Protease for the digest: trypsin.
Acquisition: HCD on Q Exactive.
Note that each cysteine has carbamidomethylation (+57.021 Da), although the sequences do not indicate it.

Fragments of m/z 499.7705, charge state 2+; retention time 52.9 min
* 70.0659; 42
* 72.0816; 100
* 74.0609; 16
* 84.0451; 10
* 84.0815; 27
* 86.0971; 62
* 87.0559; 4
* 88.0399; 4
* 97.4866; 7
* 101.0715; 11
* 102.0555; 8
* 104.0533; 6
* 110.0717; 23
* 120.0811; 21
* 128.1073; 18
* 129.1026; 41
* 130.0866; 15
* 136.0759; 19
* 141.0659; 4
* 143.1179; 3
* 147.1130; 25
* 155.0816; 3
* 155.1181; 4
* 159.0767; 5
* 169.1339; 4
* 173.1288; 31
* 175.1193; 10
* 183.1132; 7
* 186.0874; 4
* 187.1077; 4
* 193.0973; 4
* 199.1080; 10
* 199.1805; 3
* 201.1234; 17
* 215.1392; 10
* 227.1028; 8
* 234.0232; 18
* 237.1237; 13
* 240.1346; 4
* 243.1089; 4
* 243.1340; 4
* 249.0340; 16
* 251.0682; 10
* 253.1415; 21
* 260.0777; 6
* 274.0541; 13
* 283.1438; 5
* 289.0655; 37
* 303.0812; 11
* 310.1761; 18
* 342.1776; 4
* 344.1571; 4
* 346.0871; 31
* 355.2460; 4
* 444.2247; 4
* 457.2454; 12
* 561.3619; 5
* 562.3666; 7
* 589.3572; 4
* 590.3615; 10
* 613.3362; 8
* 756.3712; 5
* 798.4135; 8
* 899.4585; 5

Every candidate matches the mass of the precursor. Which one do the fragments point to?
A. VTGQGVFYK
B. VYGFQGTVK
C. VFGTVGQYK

Chosen: A (VTGQGVFYK). Compare the matched b and y ions: 7 for A, 2 for B and 3 for C.

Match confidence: secure
Peaks accounted for:
m/z 147.1130: y1 +K
m/z 310.1761: y2 +Y
m/z 457.2454: y3 +F
m/z 613.3362: y5 +GV
m/z 798.4135: y7 +GQ
m/z 899.4585: y8 +T
m/z 201.1234: b2 +VT
m/z 129.1026: y1-18
m/z 130.0866: y1-17
m/z 183.1132: b2-18
m/z 240.1346: b3-18
m/z 173.1288: a2
m/z 243.1089: GQG internal
m/z 342.1776: GQGV internal
m/z 344.1571: TGQG internal
m/z 72.0816: Imm-V
m/z 74.0609: Imm-T
m/z 84.0451: Imm-Q-17
m/z 84.0815: Imm-K-17
m/z 101.0715: Imm-Q
m/z 120.0811: Imm-F
m/z 136.0759: Imm-Y